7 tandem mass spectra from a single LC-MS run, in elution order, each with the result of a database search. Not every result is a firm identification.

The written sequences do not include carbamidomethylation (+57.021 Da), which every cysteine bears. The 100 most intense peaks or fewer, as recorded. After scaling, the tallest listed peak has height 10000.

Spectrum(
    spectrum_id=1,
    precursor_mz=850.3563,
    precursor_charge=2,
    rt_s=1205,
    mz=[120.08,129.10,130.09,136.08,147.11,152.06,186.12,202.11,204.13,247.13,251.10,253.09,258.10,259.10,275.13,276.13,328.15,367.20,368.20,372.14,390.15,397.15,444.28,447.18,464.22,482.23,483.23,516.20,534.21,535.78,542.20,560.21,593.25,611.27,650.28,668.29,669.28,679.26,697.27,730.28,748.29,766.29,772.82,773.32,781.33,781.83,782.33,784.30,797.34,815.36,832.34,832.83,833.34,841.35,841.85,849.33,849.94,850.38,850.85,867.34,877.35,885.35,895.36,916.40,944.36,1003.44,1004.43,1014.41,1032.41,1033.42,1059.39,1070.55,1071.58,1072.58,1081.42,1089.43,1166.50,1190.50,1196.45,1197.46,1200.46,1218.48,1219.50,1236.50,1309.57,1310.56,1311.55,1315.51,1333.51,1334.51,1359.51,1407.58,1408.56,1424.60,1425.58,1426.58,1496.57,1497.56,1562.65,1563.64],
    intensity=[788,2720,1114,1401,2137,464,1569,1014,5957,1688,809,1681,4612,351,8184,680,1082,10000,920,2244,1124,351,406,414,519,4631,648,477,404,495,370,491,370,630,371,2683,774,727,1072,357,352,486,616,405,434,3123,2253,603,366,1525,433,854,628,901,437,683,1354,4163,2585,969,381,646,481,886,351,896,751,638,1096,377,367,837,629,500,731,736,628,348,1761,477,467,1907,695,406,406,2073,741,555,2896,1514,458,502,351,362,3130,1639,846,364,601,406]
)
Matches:
* HHDGSYSTFGEN[Deamidated]YGK (99%)
Formula: C74H98N20O27
Precursor mass error: +4.1 ppm
Precursor neutral mass: 1698.698 Da
Peak assignments:
120.08: imm F
129.10: y1-H2O
130.09: y1-NH3
136.08: imm Y
147.11: y1
186.12: y2-H2O
204.13: y2
247.13: a2
251.10: internal SY
253.09: internal HD
275.13: b2
276.13: b2 isotope
367.20: y3
368.20: y3 isotope
372.14: b3-H2O
390.15: b3
397.15: internal HDGS
447.18: b4
464.22: y4-H2O
482.23: y4
483.23: y4 isotope
516.20: b5-H2O
534.21: b5
593.25: y5-H2O
611.27: y5
650.28: y6-H2O
668.29: y6
679.26: b6-H2O
697.27: b6
766.29: b7-H2O
772.82: y14-H2O++
773.32: y14-H2O++ isotope
781.83: y14++
782.33: y14++ isotope
784.30: b7
797.34: y7-H2O
815.36: y7
841.35: p-H2O++
841.85: p-H2O++ isotope
867.34: b8-H2O
885.35: b8
916.40: y8
1003.44: y9
1004.43: a9
1014.41: b9-H2O
1032.41: b9
1033.42: b9 isotope
1089.43: b10
1166.50: y10
1218.48: b11
1219.50: b11 isotope
1236.50: y11-NH3
1310.56: y12
1315.51: b12-H2O
1333.51: b12
1334.51: b12 isotope
1407.58: y13-H2O
1408.56: y13-NH3
1425.58: y13
1426.58: y13 isotope
1496.57: b13
1562.65: y14
1563.64: y14 isotope

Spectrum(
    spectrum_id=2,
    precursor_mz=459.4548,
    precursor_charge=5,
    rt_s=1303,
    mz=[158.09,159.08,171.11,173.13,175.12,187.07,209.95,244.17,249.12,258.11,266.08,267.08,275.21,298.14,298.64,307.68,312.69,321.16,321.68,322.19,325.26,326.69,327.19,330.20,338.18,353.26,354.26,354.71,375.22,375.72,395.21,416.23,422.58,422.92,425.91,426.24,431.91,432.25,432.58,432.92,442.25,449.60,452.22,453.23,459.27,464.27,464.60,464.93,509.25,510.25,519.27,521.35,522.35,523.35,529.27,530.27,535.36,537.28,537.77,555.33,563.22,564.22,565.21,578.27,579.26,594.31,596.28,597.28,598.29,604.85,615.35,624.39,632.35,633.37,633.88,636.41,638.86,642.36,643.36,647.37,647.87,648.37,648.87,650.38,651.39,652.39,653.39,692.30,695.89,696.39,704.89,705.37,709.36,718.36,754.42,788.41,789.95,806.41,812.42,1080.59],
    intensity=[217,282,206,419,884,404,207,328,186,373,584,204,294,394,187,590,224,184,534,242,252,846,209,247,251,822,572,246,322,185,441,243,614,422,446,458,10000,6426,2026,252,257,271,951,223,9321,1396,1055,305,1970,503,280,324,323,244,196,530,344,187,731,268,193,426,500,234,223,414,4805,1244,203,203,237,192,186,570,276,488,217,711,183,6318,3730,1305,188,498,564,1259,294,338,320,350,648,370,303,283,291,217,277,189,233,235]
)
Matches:
* KREEVPTLRP[Oxidation]APPPISGGGYR (65%)
* another sequence or form (35%)
Precursor neutral mass: 2292.238 Da
Peak assignments:
158.09: y1-NH3
175.12: y1
321.16: y2-NH3
321.68: b5++
322.19: b5++ isotope
338.18: y2
395.21: y3
431.91: b11+++
432.25: b11+++ isotope
432.58: b11+++ 2nd isotope
432.92: b11+++ 3rd isotope
452.22: y4
453.23: y4 isotope
464.27: b12+++
464.60: b12+++ isotope
464.93: b12+++ 2nd isotope
509.25: y5
510.25: y5 isotope
555.33: b9++
578.27: y6-H2O
579.26: y6-NH3
596.28: y6
597.28: y6 isotope
638.86: b11-NH3++
642.36: b5
643.36: b5 isotope
647.37: b11++
647.87: b11++ isotope
648.37: b11++ 2nd isotope
648.87: b11++ 3rd isotope
695.89: b12++
696.39: b12++ isotope
709.36: y7
788.41: y8-H2O
806.41: y8

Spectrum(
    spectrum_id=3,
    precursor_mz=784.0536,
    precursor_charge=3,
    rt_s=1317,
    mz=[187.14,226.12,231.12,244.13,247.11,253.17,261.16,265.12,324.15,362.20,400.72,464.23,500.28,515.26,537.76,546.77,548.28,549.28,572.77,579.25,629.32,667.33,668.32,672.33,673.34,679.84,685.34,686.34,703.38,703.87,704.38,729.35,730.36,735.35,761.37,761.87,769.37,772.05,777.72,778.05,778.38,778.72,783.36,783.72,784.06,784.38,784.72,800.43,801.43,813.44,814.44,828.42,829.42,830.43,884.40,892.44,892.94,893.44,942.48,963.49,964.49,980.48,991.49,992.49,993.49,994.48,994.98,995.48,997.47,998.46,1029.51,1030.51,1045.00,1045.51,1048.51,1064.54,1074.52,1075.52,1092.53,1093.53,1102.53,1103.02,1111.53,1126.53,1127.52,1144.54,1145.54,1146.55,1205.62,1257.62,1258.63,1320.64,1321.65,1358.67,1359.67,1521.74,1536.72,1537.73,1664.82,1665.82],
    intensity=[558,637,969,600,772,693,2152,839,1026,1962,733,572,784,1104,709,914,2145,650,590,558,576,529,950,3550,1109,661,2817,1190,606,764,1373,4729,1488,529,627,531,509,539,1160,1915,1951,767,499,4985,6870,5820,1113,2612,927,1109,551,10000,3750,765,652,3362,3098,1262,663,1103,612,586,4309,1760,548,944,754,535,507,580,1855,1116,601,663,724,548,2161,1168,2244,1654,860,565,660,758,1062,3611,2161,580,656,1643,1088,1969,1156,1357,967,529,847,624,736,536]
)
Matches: unassigned
Precursor neutral mass: 2349.139 Da

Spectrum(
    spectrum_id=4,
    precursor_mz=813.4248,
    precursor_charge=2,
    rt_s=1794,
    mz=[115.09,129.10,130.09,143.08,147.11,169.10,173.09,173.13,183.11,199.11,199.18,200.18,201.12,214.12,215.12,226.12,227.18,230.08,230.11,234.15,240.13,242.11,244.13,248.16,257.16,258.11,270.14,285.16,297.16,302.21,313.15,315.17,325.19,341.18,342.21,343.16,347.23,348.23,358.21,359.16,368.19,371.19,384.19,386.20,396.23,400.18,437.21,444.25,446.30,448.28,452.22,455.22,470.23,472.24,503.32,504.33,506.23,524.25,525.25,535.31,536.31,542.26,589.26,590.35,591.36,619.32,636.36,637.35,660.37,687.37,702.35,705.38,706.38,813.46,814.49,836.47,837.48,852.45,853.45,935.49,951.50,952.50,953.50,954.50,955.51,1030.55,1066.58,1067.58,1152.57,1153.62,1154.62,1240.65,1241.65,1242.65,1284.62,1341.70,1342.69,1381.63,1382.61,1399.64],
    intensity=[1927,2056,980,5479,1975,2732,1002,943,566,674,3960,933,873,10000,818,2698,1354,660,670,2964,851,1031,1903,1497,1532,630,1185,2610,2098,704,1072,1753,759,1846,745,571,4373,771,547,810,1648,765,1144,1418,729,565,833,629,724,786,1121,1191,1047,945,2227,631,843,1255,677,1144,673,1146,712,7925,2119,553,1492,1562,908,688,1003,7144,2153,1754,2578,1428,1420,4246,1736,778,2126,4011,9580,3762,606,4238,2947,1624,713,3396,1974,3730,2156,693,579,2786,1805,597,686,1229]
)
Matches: unassigned
Precursor neutral mass: 1624.835 Da

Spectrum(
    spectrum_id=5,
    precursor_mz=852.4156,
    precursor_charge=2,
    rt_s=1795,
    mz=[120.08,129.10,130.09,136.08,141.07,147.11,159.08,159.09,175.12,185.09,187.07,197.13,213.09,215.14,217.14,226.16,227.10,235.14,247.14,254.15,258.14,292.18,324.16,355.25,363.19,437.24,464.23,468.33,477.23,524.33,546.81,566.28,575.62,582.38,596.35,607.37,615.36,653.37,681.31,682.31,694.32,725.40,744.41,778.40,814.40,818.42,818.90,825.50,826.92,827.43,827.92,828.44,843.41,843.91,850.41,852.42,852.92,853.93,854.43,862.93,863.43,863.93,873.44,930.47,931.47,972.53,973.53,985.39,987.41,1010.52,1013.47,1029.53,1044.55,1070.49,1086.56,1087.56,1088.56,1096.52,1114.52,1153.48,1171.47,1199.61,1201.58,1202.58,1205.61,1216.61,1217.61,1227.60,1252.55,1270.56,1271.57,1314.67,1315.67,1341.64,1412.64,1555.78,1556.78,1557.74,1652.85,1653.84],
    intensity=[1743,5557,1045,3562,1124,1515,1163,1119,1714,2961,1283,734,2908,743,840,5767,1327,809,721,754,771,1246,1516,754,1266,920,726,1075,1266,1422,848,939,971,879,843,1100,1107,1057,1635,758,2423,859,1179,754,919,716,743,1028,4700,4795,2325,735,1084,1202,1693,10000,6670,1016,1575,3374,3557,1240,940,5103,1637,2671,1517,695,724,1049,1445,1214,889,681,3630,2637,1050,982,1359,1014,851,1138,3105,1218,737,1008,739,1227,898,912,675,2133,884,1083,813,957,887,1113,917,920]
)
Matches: unknown
Precursor neutral mass: 1702.817 Da

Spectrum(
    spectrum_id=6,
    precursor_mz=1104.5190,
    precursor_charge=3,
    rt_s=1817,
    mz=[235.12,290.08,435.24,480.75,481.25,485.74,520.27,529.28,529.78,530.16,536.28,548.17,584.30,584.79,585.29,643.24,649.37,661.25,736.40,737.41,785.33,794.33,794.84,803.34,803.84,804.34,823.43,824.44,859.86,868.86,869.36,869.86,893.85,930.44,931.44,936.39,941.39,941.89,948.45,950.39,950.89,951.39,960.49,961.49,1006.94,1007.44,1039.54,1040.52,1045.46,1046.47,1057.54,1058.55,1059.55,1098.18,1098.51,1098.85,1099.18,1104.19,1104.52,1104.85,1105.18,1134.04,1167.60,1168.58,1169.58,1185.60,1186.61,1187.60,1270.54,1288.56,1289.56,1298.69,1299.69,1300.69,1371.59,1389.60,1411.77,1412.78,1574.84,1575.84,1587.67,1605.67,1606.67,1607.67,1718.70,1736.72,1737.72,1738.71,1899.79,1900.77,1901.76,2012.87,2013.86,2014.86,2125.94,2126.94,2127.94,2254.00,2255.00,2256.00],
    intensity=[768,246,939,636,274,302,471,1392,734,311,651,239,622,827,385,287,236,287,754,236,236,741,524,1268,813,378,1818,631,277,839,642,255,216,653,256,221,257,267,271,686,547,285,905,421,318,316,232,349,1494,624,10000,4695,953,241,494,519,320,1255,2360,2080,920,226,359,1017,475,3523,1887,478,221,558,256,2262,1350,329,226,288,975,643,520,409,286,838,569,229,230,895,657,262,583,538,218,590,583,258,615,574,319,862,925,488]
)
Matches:
* ECEEIIRN[Deamidated]GGETSEMYLIQPHSSITPYR with an M+1 precursor (90%)
Formula: C141H220N38O50S2
Precursor neutral mass: 3310.535 Da (M+1 peak)
Peak assignments:
235.12: internal PH
290.08: b2
435.24: y3
480.75: y8++
481.25: y8++ isotope
520.27: y9-H2O++
529.28: y9++
529.78: y9++ isotope
530.16: b4-H2O
536.28: y4
548.17: b4
584.30: y10-H2O++
584.79: y10-NH3++
585.29: y10-NH3++ isotope
643.24: b5-H2O
649.37: y5
661.25: b5
736.40: y6
737.41: y6 isotope
794.33: b14-H2O++
794.84: b14-H2O++ isotope
803.34: b14++
803.84: b14++ isotope
804.34: b14++ 2nd isotope
823.43: y7
824.44: y7 isotope
859.86: b15-H2O++
868.86: b15++
869.36: b15++ isotope
869.86: b15++ 2nd isotope
930.44: b7
931.44: b7 isotope
941.39: b16-H2O++
941.89: b16-H2O++ isotope
950.39: b16++
950.89: b16++ isotope
951.39: b16++ 2nd isotope
960.49: y8
961.49: y8 isotope
1006.94: b17++
1007.44: b17++ isotope
1039.54: y9-H2O
1040.52: y9-NH3
1045.46: b8
1046.47: b8 isotope
1057.54: y9
1058.55: y9 isotope
1059.55: y9 2nd isotope
1098.18: p-H2O+++
1098.51: p-H2O+++ isotope
1098.85: p-H2O+++ 2nd isotope
1099.18: p-H2O+++ 3rd isotope
1104.19: p+++
1104.52: p+++ isotope
1104.85: p+++ 2nd isotope
1105.18: p+++ 3rd isotope
1167.60: y10-H2O
1168.58: y10-NH3
1169.58: y10-NH3 isotope
1185.60: y10
1186.61: y10 isotope
1187.60: y10 2nd isotope
1270.54: b11-H2O
1288.56: b11
1289.56: b11 isotope
1298.69: y11
1299.69: y11 isotope
1300.69: y11 2nd isotope
1371.59: b12-H2O
1389.60: b12
1411.77: y12
1412.78: y12 isotope
1574.84: y13
1575.84: y13 isotope
1587.67: b14-H2O
1605.67: b14
1606.67: b14 isotope
1607.67: b14 2nd isotope
1718.70: b15-H2O
1736.72: b15
1737.72: b15 isotope
1738.71: b15 2nd isotope
1899.79: b16
2012.87: b17
2013.86: b17 isotope
2014.86: b17 2nd isotope
2125.94: b18
2126.94: b18 isotope
2127.94: b18 2nd isotope
2254.00: b19
2255.00: b19 isotope
2256.00: b19 2nd isotope

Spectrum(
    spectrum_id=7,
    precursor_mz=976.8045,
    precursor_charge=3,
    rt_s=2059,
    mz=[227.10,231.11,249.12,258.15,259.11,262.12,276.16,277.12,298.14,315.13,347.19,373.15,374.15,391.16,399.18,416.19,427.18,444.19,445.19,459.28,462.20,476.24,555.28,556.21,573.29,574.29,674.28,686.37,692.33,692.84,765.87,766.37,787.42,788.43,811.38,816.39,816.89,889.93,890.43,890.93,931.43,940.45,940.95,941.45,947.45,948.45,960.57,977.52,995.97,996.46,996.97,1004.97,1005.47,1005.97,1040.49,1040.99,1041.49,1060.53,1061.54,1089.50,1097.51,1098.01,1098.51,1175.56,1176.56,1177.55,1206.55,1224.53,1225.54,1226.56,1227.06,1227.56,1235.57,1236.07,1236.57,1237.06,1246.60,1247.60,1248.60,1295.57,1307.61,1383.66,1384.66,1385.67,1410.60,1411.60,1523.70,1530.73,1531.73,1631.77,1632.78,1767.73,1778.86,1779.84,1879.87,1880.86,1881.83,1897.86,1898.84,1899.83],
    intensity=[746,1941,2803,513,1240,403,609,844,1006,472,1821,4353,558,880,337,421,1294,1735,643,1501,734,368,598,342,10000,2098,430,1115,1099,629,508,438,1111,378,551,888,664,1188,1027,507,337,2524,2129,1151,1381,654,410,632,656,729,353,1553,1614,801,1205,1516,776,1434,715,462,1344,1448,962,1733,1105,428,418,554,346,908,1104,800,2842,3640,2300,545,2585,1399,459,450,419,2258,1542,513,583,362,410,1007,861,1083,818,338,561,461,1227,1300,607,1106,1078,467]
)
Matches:
* EFNAETFTFHADLCTLPEAEKQ[Deamidated]AKK with an M+2 precursor (75%)
* EFNAETFTFHADLCTLPEAEKQAKK with an M+3 precursor (15%)
Precursor neutral mass: 2927.392 Da (M+2 peak)
Peak assignments (top candidate):
249.12: a2
259.11: b2-H2O
277.12: b2
298.14: internal PEA
315.13: internal NAE
373.15: b3-H2O
374.15: b3-H2O isotope
391.16: b3
427.18: internal PEAE
444.19: b4-H2O
445.19: b4-H2O isotope
462.20: b4
555.28: internal PEAEK
674.28: b6-H2O
1206.55: b10-H2O
1224.53: b10
1225.54: b10 isotope
1226.56: b21++
1227.06: b21++ isotope
1227.56: b21++ 2nd isotope
1295.57: b11
1410.60: b12
1411.60: b12 isotope
1523.70: b13
1897.86: b16

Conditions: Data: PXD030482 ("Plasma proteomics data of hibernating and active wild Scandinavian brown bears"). This one is from Ursus arctos arctos. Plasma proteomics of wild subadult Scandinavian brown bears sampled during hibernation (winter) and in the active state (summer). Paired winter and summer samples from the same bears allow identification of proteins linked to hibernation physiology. EDTA plasma denatured with deoxycholate, reduced, alkylated, 50K MWCO filtration, permeate trypsin digested, StageTip desalted; nanoLC (C18, 60 min gradient) Q Exactive HF, data-dependent top-20 HCD, positive mode. Sample details: material: blood plasma (EDTA); extract: 50K MWCO filter permeate. Proteolysis: trypsin. Acquisition details: instrument Q Exactive HF, fragmentation HCD.